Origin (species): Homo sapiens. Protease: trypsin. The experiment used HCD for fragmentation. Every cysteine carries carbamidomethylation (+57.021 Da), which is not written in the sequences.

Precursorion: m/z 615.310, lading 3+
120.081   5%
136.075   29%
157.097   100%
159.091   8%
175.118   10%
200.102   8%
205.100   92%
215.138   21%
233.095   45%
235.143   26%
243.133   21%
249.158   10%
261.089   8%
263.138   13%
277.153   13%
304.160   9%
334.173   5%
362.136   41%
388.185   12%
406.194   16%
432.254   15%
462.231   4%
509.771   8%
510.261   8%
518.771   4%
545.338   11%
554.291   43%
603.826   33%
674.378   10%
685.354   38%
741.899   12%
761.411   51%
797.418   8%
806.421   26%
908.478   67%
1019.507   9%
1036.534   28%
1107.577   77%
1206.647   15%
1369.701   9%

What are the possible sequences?
TMEIYVAQFSEIKER - almost certain

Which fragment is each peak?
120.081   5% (Imm-F)
136.075   29% (Imm-Y)
157.097   100% (none)
159.091   8% (none)
175.118   10% (y1)
200.102   8% (int. AQ)
205.100   92% (a2)
215.138   21% (int. EI-28)
233.095   45% (b2)
235.143   26% (int. YV-28)
243.133   21% (int. EI)
249.158   10% (int. IY-28)
261.089   8% (int. ME)
263.138   13% (int. YV)
277.153   13% (int. IY)
304.160   9% (y2)
334.173   5% (int. YVA)
362.136   41% (b3)
388.185   12% (int. EIY-18)
406.194   16% (int. EIY)
432.254   15% (y3)
462.231   4% (int. YVAQ)
509.771   8% (y8-18(2+))
510.261   8% (y8-17(2+))
518.771   4% (y8(2+))
545.338   11% (y4)
554.291   43% (y9(2+))
603.826   33% (y10(2+))
674.378   10% (y5)
685.354   38% (y11(2+))
741.899   12% (y12(2+))
761.411   51% (y6)
797.418   8% (y13-18(2+))
806.421   26% (y13(2+))
908.478   67% (y7)
1019.507   9% (y8-17)
1036.534   28% (y8)
1107.577   77% (y9)
1206.647   15% (y10)
1369.701   9% (y11)

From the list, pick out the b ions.
b2 and b3.

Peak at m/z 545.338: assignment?
m/z 545.338 is identified as y4, representing the last 4 residues (IKER), charge 1+.